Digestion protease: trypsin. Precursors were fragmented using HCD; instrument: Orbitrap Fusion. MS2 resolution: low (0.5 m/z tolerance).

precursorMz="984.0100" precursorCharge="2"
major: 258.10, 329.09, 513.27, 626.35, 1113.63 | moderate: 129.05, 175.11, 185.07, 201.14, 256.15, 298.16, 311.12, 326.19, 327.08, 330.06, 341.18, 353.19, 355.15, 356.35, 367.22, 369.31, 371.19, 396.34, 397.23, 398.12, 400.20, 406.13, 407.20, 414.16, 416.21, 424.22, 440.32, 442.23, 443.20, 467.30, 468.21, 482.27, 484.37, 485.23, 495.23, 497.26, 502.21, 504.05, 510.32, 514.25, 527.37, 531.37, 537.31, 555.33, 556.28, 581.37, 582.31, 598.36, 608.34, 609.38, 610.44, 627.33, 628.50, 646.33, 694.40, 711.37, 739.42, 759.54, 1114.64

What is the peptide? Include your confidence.
#1 AGEALALIDPEQIDDQIR (near certain, 99%)

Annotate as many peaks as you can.
175.11 y_1
416.21 y_3
531.37 y_4
646.33 y_5
759.54 y_6
1113.63 y_9
129.05 b_2
258.10 b_3
329.09 b_4
442.23 b_5
513.27 b_6
626.35 b_7
739.42 b_8
311.12 b_4-H2O
424.22 b_5-H2O
495.23 b_6-H2O
608.34 b_7-H2O
485.23 a_6
598.36 a_7
711.37 a_8
443.20 b_5 M+1
514.25 b_6 M+1
609.38 b_7-H2O M+1
627.33 b_7 M+1
1114.64 y_9 M+1

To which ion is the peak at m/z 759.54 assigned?
The peak at m/z 759.54 is assigned to y_6, which represents the last 6 residues (IDDQIR), charge 1+.

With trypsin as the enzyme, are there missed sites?
Zero.

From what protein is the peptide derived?
Efflux RND transporter periplasmic adaptor subunit (HKX05_15970, A0A7Y7QW27, Sphingomonas sanguinis), residues 99 to 116 (other genes whose proteins hold it: 4).

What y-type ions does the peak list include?
y1, y3, y4, y5, y6 and y9.